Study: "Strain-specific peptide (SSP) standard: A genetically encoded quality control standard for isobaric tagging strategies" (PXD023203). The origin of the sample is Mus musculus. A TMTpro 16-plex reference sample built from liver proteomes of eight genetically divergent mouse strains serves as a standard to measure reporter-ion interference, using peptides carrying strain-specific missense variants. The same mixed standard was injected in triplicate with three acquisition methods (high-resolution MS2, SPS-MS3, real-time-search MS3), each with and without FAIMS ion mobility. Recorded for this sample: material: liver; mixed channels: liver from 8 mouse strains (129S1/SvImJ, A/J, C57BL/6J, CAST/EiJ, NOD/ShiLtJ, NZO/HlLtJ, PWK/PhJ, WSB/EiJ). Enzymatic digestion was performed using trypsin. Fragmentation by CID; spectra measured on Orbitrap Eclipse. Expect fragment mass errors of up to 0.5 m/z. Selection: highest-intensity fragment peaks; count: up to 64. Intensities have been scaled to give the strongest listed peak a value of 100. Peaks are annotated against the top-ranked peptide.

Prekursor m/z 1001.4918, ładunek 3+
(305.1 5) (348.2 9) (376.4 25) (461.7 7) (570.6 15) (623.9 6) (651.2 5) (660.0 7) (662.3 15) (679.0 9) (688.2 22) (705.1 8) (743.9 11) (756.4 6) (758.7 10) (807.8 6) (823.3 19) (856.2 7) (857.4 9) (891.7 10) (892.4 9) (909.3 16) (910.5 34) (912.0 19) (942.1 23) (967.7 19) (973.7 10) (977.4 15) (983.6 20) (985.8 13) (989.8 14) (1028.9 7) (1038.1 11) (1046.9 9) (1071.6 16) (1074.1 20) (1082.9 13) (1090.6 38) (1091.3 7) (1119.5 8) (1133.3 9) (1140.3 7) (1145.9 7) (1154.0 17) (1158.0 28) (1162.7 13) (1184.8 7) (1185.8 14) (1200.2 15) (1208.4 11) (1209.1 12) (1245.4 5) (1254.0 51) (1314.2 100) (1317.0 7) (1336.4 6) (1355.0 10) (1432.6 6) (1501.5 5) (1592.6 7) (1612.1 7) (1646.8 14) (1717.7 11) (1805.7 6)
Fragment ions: 651.2 y3 | 910.5 y6 | 570.6 y8^2+ | 909.3 y15^2+ | 1074.1 y19^2+ | 1158.0 y21^2+ | 1208.4 y22^2+ | 1314.2 y24^2+ | 376.4 b1 | 688.2 b4 | 1071.6 b9 | 1185.8 b10 | 1046.9 b19^2+ | 1090.6 b20^2+ | 1119.5 b21^2+ | 892.4 y6-H2O | 1038.1 b19-H2O^2+ | 348.2 a1 | 823.3 y5 or y13^2+
Top candidate: (tmtpro)-APNTPASGANGDGSM(ox)SQTQSGS(fo)TVK(tmtpro), probability 0.50; or (tmtpro)-APNTPASGANGDGSM(ox)SQTQSGST(fo)VK(tmtpro), probability 0.40; or none of these, probability 0.10
The peaks do not settle the modification site.
From protein: Protease 1 (P15636)
Protein positions: 287-311